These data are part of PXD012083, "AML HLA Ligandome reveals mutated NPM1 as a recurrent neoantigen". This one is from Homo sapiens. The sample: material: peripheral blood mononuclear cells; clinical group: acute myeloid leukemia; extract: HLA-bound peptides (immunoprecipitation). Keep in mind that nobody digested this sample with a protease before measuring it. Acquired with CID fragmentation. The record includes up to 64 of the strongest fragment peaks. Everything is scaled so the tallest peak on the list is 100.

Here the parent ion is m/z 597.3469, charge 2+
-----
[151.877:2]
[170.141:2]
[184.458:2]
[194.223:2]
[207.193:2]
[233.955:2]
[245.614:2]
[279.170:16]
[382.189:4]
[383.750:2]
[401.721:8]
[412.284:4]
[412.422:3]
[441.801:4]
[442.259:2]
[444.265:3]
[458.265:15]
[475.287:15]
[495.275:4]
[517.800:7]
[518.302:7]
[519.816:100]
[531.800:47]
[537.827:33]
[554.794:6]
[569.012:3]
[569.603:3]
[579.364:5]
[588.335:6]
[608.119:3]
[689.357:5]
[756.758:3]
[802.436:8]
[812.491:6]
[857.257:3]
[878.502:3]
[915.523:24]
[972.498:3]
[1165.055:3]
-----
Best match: MIHLGHILFL
Est. probability: 99%
Mods: none
Chemical formula: C58H92N14O11S
Calculated mass: 1192.6791 Da
Error: +0.1 ppm
Explained intensity: 43%
Observed mass: 1192.679 Da
Stretches of unproven order: M1-I2, G5-H6
Matched peaks:
-----
[151.877:2] "none"
[170.141:2] "none"
[184.458:2] "none"
[194.223:2] "none"
[207.193:2] "none"
[233.955:2] "none"
[245.614:2] "none"
[279.170:16] "y2"
[382.189:4] "b3"
[383.750:2] "none"
[401.721:8] "b7^2"
[412.284:4] "none"
[412.422:3] "none"
[441.801:4] "none"
[442.259:2] "none"
[444.265:3] "none"
[458.265:15] "b8^2"
[475.287:15] "y8^2"
[495.275:4] "b4"
[517.800:7] "none"
[518.302:7] "none"
[519.816:100] "none"
[531.800:47] "b9^2"
[537.827:33] "none"
[554.794:6] "none"
[569.012:3] "none"
[569.603:3] "none"
[579.364:5] "none"
[588.335:6] "parent-H2O^2"
[608.119:3] "none"
[689.357:5] "b6"
[756.758:3] "none"
[802.436:8] "b7"
[812.491:6] "y7"
[857.257:3] "none"
[878.502:3] "none"
[915.523:24] "b8"
[972.498:3] "none"
[1165.055:3] "none"
-----